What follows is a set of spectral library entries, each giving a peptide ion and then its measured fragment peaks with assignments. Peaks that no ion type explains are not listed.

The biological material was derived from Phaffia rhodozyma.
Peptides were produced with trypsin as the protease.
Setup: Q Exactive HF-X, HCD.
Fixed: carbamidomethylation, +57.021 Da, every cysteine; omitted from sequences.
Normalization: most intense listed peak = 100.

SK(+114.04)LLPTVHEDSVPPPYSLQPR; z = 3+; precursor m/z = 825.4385
110.071 | 13 immonium H
136.076 | 53 immonium Y
175.119 | 12 y1
272.172 | 8 y2
330.178 | 15 b2
430.735 | 17 y7^2
443.261 | 16 b3
479.262 | 61 y8^2
527.787 | 78 y9^2
556.343 | 13 b4
679.303 | 6 int. PTVHED
860.462 | 28 y7
957.514 | 34 y8
1054.567 | 100 y9
1392.750 | 6 a12
1402.732 | 10 b12-H2O
1420.740 | 25 b12
Match confidence: secure

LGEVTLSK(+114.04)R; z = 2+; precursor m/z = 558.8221
112.087 | 5 immonium R-NH3
143.118 | 10 a2
158.092 | 4 y1-NH3
171.113 | 29 b2
175.119 | 47 y1
272.160 | 6 a3
300.155 | 57 b3
482.261 | 6 b5-H2O
504.288 | 32 y3
617.371 | 30 y4
718.420 | 100 y5
817.488 | 28 y6
946.527 | 8 y7
1003.552 | 19 y8
Match confidence: secure

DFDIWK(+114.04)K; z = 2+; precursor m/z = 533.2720
120.081 | 30 immonium F
129.102 | 11 y1-H2O
130.086 | 8 y1-NH3
147.113 | 13 y1
159.091 | 7 immonium W
235.108 | 100 a2
263.103 | 26 b2
378.129 | 32 b3
389.250 | 19 y2
575.329 | 30 y3
657.336 | 4 int. DIWK(+114.04)
688.415 | 11 y4
803.440 | 31 y5
Match confidence: secure

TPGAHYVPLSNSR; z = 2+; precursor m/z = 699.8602
110.071 | 16 immonium H
129.066 | 3 int. GA
136.076 | 7 immonium Y
155.082 | 3 int. PG
171.113 | 10 a2
175.119 | 14 y1
199.108 | 7 b2
209.103 | 5 int. AH
226.118 | 10 int. PGA
228.134 | 19 a3
238.118 | 5 b3-H2O
256.129 | 9 b3
266.125 | 8 int. GAH
273.135 | 4 int. HY-CO
299.171 | 9 a4
301.130 | 10 int. HY
309.156 | 3 b4-H2O
327.166 | 9 b4
363.179 | 5 int. PGAH
372.167 | 4 int. AHY
400.198 | 7 int. HYV
429.188 | 7 int. GAHY
436.230 | 7 a5
446.216 | 13 b5-H2O
463.227 | 4 y4
464.226 | 8 b5
526.241 | 7 int. PGAHY
536.780 | 26 y9^2
572.298 | 6 y10^2
599.294 | 3 a6
600.808 | 13 y11^2
609.277 | 7 b6-H2O
625.308 | 5 int. PGAHYV
627.287 | 14 b6
640.330 | 3 y12-H2O^2
649.335 | 26 y12^2
656.337 | 6 y6-NH3
673.363 | 100 y6
690.853 | 23 prec-H2O^2
708.346 | 7 b7-H2O
726.356 | 16 b7
772.431 | 49 y7
935.495 | 61 y8
1072.552 | 21 y9
1143.592 | 5 y10
1200.612 | 12 y11
Match confidence: secure